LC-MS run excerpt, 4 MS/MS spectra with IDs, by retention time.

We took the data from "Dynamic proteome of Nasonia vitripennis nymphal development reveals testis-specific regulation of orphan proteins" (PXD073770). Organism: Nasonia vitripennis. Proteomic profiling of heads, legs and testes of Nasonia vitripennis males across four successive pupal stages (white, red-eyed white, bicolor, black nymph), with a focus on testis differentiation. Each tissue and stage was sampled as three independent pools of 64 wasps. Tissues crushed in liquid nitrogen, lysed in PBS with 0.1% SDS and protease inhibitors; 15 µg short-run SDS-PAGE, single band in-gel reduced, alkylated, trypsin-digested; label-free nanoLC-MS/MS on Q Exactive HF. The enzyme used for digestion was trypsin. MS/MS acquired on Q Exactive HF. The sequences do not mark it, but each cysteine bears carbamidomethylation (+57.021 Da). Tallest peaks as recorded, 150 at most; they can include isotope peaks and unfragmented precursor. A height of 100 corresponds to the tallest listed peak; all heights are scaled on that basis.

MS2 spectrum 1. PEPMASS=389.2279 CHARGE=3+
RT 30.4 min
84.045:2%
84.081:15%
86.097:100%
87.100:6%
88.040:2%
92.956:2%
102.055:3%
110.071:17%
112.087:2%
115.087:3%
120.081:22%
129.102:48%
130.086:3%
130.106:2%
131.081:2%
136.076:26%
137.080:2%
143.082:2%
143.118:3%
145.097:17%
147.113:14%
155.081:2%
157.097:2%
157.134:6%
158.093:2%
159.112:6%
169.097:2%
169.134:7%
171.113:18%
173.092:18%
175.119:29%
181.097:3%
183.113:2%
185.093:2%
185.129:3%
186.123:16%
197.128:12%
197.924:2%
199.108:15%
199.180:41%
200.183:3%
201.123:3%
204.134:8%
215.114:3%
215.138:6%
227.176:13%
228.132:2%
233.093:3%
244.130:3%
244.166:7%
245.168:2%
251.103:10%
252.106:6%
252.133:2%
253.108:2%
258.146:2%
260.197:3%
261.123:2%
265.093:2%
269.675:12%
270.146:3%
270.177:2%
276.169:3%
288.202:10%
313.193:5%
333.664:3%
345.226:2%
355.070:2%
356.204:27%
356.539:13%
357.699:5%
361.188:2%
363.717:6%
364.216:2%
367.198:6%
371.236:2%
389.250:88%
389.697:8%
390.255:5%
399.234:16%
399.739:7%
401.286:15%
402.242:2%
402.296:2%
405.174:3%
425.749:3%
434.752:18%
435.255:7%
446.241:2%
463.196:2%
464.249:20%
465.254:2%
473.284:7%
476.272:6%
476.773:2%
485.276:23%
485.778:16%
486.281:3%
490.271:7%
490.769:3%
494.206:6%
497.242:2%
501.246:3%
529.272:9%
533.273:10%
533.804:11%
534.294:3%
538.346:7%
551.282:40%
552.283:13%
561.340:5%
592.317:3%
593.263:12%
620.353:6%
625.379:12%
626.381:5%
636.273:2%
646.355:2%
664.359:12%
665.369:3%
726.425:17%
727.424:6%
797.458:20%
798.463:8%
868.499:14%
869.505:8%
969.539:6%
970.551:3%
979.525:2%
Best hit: VPTAATSHLLR (99%)
Explained peaks: imm L/I 86.097; y1 175.119; y10^3+ 356.204; y9^2+ 485.276; y7 797.458; y8^2+ 434.752; imm H 110.071; y6 726.425; y7^2+ 399.234; y9^2+ iso1 485.778; y3 401.286; y8 868.499; y10^3+ iso1 356.539; b2 197.128; y5 625.379; y4^2+ 269.675; y10^2+ 533.804; y2 288.202; y7 iso1 798.463; y8 iso1 869.505; y8^2+ iso1 435.255; y4 538.346; y7^2+ iso1 399.739; a2 169.134; y9 969.539; y6^2+ 363.717; imm L/I iso1 87.100; y9-H2O^2+ 476.272; y6 iso1 727.424; y5^2+ 313.193; y5 iso1 626.381; y8-H2O^2+ 425.749; y9^2+ iso2 486.281; int(TAA) 244.130; int(PTA) 270.146; y4^2+ iso1 270.177; y1-NH3 158.093; int(PTA-H2O) 252.133; y6^2+ iso1 364.216; y9-H2O^2+ iso1 476.773; imm R-NH3 112.087

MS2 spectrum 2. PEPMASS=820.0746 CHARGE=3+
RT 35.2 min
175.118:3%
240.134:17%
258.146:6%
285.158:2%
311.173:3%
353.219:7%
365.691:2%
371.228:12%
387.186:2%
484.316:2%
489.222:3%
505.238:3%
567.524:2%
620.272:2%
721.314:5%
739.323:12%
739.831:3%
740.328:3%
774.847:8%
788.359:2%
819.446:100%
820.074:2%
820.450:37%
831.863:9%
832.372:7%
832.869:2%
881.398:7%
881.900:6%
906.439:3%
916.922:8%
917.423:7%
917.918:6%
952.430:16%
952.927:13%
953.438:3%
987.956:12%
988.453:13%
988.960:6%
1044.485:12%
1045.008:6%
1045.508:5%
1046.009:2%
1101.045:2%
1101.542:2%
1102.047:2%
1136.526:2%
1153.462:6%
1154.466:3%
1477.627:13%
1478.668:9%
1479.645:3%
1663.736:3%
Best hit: EKILAAAVNAPEDETGKTDENSR (99%)
Explained peaks: b2-H2O 240.134; y18^2+ 952.430; y19^2+ iso1 988.453; y18^2+ iso1 952.927; y13 1477.627; y20^2+ 1044.485; b3 371.228; y19^2+ 987.956; y13^2+ 739.323; y15^2+ 831.863; y17^2+ 916.922; y14^2+ 774.847; y16^2+ 881.398; b3-H2O 353.219; y17^2+ iso1 917.423; y19^2+ iso2 988.960; b2 258.146; y16^2+ iso1 881.900; y17^2+ iso2 917.918; y6 721.314; y1 175.118; y13^2+ iso2 740.328; y13^2+ iso1 739.831; y4 505.238; y8 906.439; y10 1136.526; y21^2+ iso2 1102.047; y21^2+ iso1 1101.542; b4 484.316; y21^2+ 1101.045; precursor^3+ 820.074; int(AVN) 285.158; y5 620.272

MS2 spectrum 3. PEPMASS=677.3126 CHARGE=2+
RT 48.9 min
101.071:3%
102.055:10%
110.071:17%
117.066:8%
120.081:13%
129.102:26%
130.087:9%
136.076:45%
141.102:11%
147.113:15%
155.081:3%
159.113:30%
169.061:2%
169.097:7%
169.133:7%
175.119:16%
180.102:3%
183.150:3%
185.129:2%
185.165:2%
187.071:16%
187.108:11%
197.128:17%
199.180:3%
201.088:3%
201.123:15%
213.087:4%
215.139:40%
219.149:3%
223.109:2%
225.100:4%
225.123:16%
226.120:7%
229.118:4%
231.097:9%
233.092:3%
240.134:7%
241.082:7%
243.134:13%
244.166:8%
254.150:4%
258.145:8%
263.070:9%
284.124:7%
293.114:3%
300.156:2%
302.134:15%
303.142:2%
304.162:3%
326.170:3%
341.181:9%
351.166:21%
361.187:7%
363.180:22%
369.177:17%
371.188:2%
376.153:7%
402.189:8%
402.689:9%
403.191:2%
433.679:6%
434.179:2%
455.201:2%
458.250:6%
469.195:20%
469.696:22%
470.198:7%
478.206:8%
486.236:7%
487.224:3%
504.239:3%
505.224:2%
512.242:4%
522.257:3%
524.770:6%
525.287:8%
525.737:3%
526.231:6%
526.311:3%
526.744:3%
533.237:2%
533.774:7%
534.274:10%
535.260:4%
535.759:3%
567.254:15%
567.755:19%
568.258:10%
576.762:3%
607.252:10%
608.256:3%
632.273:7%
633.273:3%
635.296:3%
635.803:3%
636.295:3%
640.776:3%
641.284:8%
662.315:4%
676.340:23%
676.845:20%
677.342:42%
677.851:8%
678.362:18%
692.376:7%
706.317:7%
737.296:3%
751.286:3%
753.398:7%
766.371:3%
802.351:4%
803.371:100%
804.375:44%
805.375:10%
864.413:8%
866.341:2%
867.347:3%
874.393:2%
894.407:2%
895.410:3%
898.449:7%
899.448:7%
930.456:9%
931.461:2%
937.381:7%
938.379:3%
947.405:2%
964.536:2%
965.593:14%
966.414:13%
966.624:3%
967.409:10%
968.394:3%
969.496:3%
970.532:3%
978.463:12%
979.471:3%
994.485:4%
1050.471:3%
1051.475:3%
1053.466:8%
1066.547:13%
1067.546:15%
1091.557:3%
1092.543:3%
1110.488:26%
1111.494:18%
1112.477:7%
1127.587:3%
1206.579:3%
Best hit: ELGSYPVEDGMR selected as M+1 (90%)
Explained peaks: y7 803.371; imm Y 136.076; y7 iso1 804.375; a2 215.139; y10 1110.488; y3 363.180; y10 iso1 1111.494; b4-H2O 369.177; y1 175.119; b2-H2O 225.123; b2 243.134; a1 102.055; y7 iso2 805.375; y5 607.252; y7^2+ iso1 402.689; y9 1053.466; y7^2+ 402.189; int(LGS) 258.145; y4 478.206; int(LGS-H2O) 240.134; y6 706.317; int(PVE) 326.170; y5 iso1 608.256; b3 300.156; y7^2+ iso2 403.191

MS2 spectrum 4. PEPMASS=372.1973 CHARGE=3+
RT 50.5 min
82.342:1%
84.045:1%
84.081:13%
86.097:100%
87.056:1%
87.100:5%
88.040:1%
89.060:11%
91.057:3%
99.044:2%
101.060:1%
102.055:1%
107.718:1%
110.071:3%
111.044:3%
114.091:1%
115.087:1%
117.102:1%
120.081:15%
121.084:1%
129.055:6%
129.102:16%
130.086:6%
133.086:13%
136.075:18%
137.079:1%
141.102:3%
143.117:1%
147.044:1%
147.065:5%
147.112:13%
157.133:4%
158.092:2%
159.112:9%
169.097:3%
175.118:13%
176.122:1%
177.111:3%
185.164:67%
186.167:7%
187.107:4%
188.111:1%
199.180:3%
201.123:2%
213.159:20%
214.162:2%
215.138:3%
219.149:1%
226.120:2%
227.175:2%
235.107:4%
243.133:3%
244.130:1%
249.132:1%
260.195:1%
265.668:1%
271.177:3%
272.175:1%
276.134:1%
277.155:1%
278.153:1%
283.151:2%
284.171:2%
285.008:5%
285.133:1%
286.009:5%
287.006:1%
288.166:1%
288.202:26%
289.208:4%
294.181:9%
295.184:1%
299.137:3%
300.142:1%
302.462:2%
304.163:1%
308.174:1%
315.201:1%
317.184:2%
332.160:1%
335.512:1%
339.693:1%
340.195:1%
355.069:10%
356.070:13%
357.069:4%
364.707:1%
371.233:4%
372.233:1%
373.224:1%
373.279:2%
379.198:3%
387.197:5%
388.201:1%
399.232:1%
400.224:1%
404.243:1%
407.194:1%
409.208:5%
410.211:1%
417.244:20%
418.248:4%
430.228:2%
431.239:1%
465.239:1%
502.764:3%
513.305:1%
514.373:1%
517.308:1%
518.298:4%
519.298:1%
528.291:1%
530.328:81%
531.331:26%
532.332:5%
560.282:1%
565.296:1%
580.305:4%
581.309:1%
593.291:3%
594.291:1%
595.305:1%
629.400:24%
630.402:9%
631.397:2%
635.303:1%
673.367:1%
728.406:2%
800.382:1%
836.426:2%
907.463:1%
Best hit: SVKDYLDFK (99%)
Explained peaks: imm L/I 86.097; imm Y 136.075; y1-H2O 129.102; imm F 120.081; y1 147.112; imm K-NH3 84.081; y2 294.181; a2 159.112; y1-NH3 130.086; y3 409.208; imm L/I iso1 87.100; b2 187.107; b2-H2O 169.097; b5 593.291; b4 430.228; y6 800.382; y2 iso1 295.184; b5 iso1 594.291; b3 315.201; y3 iso1 410.211; a5 565.296; imm Y iso1 137.079; int(KDY) 407.194; b2 iso1 188.111; imm F iso1 121.084; y2-NH3 277.155; imm D 88.040